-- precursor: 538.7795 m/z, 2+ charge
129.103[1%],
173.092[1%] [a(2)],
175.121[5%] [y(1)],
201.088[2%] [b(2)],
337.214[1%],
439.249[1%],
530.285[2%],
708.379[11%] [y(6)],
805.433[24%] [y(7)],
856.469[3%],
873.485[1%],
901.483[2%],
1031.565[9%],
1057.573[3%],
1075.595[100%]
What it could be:
- EAAPPAEVHR: strong, 90%
Mods: none | Chemical formula: C46H73N15O15 | Calculated mass: 1075.5411 Da | Intensity explained: 25% | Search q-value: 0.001 | Species: Homo sapiens | Precursor neutral mass: 1075.544 Da

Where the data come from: The biological material was derived from Homo sapiens. Recorded for this sample: extract: MHC class I immunoprecipitated peptides. The samples were not digested with a protease. Tandem mass spectra were obtained on orbitrap.